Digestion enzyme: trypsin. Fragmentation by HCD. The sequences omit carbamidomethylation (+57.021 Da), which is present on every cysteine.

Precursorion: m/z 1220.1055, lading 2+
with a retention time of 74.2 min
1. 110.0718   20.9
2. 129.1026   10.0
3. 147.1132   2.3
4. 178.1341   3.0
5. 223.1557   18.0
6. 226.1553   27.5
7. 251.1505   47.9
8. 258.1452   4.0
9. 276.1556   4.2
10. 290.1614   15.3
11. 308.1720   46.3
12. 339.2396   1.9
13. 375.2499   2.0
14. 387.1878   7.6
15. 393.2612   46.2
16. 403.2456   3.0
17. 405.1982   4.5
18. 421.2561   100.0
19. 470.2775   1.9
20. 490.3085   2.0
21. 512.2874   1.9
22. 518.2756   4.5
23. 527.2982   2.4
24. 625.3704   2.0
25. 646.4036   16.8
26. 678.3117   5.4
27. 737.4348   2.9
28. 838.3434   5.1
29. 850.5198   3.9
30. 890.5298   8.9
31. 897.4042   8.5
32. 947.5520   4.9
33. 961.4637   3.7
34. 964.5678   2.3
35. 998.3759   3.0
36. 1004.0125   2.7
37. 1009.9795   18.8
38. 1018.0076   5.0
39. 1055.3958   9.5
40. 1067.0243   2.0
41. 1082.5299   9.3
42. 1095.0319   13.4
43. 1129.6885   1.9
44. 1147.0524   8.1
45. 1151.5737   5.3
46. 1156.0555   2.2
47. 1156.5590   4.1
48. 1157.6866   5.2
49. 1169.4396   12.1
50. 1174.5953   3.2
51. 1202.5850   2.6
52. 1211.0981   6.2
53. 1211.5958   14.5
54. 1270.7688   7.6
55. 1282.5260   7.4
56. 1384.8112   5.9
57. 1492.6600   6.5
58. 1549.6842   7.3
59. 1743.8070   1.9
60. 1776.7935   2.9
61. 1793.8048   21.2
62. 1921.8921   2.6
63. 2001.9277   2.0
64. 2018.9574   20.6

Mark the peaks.
b4 421.2561
b2 251.1505
b3 308.1720
a4 393.2612
internal PK 226.1553
y15 1793.8048
immonium H 110.0718
y17 2018.9574
y17++ 1009.9795
a2 223.1557
b6 646.4036
b3-H2O 290.1614
p-NH3++ 1211.5958
y19++ 1095.0319
y9 1169.4396
y1-H2O 129.1026
y8 1055.3958
b19++ 1082.5299
b8 890.5298
y15++ 897.4042
b20++ 1147.0524
y3-H2O 387.1878
b12 1270.7688
y10 1282.5260
y13 1549.6842
y12 1492.6600
p-H2O++ 1211.0981
b13 1384.8112
y5 678.3117
y20++ 1151.5737
b11 1157.6866
y6 838.3434
b18++ 1018.0076
b9 947.5520
y3 405.1982
y2 276.1556
y2-H2O 258.1452
b17++ 961.4637
y7 998.3759
b4-H2O 403.2456
internal PKPFG 527.2982
y1 147.1132
internal PFGPII 625.3704
y17-NH3 2001.9277
internal IPK 339.2396
internal PKPF 470.2775
internal PFGPI 512.2874
a11 1129.6885

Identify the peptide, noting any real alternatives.
HLGIPKPFGPIINGCCCLEEK
Estimated confidence: firm, 99%

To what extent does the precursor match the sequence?
Compared with the calculated m/z (1220.1027), the error amounts to +2.3 ppm.